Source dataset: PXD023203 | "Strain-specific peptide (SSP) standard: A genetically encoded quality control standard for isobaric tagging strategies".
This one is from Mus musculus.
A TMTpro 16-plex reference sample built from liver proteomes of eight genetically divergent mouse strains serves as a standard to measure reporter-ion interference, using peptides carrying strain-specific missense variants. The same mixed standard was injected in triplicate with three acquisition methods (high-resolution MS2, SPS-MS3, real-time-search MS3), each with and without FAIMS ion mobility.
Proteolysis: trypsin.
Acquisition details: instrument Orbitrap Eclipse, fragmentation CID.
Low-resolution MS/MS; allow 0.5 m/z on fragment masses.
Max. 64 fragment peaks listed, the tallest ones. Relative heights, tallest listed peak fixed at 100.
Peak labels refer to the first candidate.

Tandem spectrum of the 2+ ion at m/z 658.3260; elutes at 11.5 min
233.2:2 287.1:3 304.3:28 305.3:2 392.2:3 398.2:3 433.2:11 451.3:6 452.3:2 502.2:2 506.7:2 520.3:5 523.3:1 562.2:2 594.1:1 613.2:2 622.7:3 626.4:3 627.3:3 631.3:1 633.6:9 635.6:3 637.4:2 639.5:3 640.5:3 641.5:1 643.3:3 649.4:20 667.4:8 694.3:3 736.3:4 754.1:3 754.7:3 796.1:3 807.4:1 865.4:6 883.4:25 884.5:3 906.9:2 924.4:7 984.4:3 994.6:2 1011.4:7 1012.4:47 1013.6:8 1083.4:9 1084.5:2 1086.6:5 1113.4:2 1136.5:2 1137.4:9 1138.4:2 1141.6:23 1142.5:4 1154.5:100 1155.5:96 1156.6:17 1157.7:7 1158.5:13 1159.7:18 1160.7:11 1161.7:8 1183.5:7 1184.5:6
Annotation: 304.3 y2 +ER, 433.2 y3 +E, 562.2 y4 +E, 924.4 y7 +QFS, 392.2 b1 +(+304.21)-S, 520.3 b2 +Q, 667.4 b3 +F, 883.4 b5 +SE, 1012.4 b6 +E, 1141.6 b7 +E, 287.1 y2-NH3, 631.3 y5-H2O, 502.2 b2-H2O, 736.3 b4-H2O, 865.4 b5-H2O, 994.6 b6-H2O, 639.5 a3, 884.5 b5 iso1, 1013.6 b6 iso1, 1142.5 b7 iso1
Interpretation: (+304.21)-SQFSEEER (high, 99%)
PTMs: a TMTpro tag on the N-terminus
Monoisotopic mass: 1314.6376 Da
Error: -0.2 ppm
Intensity explained: 33%
Backbone bonds with an ion: 7 of 7
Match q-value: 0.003
Organism: Mus musculus
Cleavage: one end was not made by the enzyme
Residues the ladder does not order: none